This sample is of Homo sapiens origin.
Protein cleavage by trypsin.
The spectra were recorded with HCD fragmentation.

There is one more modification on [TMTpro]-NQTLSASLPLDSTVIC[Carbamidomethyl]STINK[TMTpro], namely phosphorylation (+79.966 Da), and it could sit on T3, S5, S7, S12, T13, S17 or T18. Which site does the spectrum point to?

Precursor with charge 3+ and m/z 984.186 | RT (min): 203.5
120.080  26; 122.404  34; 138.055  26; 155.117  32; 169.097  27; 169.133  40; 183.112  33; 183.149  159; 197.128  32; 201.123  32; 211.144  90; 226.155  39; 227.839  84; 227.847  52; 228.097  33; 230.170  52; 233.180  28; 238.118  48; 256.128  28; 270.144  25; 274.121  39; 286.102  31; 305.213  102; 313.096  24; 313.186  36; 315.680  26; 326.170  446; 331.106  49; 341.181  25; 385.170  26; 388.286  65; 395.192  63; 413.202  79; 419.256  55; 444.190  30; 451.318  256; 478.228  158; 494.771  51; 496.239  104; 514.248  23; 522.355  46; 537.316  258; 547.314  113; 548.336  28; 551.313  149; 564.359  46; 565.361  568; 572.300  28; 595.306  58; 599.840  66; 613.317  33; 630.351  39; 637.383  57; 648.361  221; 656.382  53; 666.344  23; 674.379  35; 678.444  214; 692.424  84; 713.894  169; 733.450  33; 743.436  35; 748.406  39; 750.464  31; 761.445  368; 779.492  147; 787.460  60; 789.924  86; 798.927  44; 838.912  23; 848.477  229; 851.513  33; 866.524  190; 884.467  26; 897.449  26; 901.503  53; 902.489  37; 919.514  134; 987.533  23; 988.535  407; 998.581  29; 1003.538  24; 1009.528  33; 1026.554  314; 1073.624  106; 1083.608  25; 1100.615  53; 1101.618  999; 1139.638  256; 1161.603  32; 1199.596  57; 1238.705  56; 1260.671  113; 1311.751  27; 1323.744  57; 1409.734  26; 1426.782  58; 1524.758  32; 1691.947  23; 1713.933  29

The modification is placed on S7, which gives [TMTpro]-NQTLSAS[Phospho]LPLDSTVIC[Carbamidomethyl]STINK[TMTpro]. A modification at S7 accounts for b5 at 848.477 and b6 at 919.514, whereas one at S5 does not. S7, not T3, is consistent with b3 at 648.361, b4 at 761.445 and b5 at 848.477. It is S7, and not S12, that fits y10++ at 713.894, b8 at 1199.596 and b11 at 1524.758.

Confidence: secure, 99%
Ion assignments:
1101.618	b8-H3PO4
565.361	y2
326.170	internal PLD
988.535	b7-H3PO4
761.445	b4
1026.554	y6
1139.638	y7
451.318	y1
848.477	b5
648.361	b3
678.444	y3
866.524	y5
713.894	y10++
183.149	internal LP-CO
779.492	y4
919.514	b6
547.314	b2
305.213	intact tag
211.144	internal LP
413.202	internal PLDS
1426.782	y10
1199.596	b8
1238.705	y8
419.256	b1
901.503	b6-H2O
630.351	b3-H2O
274.121	internal IC[Carbamidomethyl]
902.489	b6-NH3
743.436	b4-H2O
733.450	a4
1009.528	y6-NH3
613.317	internal PLDSTV
183.112	internal LS-H2O
201.123	internal LS
1524.758	b11
1713.933	b14-H3PO4
548.336	y2-NH3
1311.751	b10-H3PO4
1409.734	b10
514.248	internal PLDST